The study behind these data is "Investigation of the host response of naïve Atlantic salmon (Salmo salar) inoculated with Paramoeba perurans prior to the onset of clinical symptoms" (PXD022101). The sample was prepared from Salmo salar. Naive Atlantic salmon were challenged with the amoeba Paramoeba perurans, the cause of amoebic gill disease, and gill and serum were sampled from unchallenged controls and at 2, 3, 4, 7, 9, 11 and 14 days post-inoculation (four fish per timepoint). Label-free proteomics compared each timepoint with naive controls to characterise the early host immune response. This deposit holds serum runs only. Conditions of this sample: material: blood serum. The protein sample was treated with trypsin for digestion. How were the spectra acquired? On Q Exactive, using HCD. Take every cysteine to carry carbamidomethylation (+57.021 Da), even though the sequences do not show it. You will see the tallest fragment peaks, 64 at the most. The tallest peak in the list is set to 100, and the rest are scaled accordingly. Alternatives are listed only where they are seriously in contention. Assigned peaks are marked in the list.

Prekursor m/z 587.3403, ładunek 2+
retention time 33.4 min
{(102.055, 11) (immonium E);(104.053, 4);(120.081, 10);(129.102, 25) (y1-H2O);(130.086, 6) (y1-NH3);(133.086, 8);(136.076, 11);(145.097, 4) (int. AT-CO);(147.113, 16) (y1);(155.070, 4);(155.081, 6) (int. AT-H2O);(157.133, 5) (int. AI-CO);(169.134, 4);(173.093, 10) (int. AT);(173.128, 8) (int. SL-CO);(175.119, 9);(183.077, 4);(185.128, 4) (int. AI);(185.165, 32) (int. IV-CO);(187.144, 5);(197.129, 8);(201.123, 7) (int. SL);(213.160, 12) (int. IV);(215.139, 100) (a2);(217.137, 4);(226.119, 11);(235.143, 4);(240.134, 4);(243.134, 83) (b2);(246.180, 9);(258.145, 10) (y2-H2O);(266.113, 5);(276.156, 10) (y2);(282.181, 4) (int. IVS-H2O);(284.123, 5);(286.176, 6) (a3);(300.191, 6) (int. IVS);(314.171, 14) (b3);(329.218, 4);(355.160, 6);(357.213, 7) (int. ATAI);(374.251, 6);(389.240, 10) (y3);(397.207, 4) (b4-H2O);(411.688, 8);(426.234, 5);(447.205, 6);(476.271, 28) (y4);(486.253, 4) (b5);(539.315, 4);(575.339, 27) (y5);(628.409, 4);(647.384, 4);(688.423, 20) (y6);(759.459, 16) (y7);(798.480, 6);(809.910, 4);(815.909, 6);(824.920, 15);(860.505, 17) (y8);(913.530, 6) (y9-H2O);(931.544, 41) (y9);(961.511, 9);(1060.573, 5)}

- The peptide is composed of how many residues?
  Peptide length = 11 residues.

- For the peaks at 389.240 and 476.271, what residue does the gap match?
  Taking the difference yields 87.031, in agreement with serine (S), residue mass 87.032.

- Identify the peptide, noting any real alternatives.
  LEATAIVSLEK - 0.99